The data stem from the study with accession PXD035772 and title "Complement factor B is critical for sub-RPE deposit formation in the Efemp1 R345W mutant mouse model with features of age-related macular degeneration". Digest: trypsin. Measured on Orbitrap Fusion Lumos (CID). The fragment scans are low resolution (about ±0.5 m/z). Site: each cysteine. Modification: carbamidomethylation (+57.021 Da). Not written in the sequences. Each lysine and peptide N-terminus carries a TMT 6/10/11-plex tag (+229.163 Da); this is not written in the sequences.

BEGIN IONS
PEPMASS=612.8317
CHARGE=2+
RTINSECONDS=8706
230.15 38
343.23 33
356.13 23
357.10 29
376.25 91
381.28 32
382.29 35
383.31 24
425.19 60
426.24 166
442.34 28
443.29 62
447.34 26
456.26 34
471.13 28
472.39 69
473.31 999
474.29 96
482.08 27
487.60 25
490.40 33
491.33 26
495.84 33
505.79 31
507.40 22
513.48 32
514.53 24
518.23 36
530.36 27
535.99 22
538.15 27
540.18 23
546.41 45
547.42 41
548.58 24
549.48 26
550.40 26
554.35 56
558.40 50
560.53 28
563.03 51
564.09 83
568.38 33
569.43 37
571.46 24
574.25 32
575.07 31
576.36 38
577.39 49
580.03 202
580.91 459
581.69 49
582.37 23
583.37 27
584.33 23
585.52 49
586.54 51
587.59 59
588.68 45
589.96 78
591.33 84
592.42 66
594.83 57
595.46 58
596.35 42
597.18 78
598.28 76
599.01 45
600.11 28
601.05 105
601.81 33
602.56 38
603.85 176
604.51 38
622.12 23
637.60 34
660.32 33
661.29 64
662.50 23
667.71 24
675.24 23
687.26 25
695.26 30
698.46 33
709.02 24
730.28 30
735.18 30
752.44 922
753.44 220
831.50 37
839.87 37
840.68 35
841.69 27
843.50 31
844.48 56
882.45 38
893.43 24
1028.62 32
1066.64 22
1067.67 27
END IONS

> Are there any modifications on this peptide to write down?
No, there is none to report.

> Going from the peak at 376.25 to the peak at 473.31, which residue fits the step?
The peaks are 97.06 apart, matching proline (P) with residue mass 97.05.

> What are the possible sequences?
LFFDPNSR, 90%

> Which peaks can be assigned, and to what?
343.23  b1
376.25  y3
472.39  b2-H2O
473.31  y4
474.29  y4 13C
490.40  b2
603.85  parent-H2O^2
752.44  b4
753.44  b4 13C
831.50  b5-H2O
882.45  y7

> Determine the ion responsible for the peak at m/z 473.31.
m/z 473.31 is assigned as y4, that is, the last 4 residues (PNSR), charge 1+.